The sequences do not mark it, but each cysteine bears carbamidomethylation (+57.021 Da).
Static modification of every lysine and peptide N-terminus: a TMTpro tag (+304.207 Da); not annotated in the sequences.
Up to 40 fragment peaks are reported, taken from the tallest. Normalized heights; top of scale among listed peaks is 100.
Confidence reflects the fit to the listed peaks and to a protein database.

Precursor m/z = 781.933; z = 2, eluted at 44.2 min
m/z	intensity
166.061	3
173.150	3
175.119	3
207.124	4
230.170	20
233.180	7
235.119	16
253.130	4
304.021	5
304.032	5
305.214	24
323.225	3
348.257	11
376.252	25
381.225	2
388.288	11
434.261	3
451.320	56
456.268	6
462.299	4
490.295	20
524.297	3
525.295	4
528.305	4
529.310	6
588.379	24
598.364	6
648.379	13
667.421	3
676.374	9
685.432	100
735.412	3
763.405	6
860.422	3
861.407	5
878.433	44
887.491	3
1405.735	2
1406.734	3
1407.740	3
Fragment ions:
m/z 451.320: y1
m/z 588.379: y2
m/z 685.432: y3
m/z 887.491: y5
m/z 376.252: b1
m/z 490.295: b2
m/z 676.374: b3
m/z 763.405: b4
m/z 878.433: b5
m/z 667.421: y3-18
m/z 860.422: b5-18
m/z 861.407: b5-17
m/z 348.257: a1
m/z 462.299: a2
m/z 648.379: a3
m/z 735.412: a4
m/z 207.124: PH-28 internal
m/z 235.119: PH internal
m/z 305.214: whole tag
Likeliest peptide: ANWSDPHK, probability 99%
PTMs: only the fixed ones | Elemental formula: C58[13C]14H109N15[15N]4O19 | Cleavages seen: 7 of 7 | From protein: L-xylulose reductase (Dcxr, Q920P0) | Order not shown by the fragments: none

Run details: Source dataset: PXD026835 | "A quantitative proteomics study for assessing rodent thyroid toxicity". Derived from Rattus norvegicus. Experimental condition: strain: Wistar (RjHan:WI), male; material: liver; fraction: 1. Digestion: trypsin. Acquisition details: instrument Q Exactive HF, fragmentation HCD.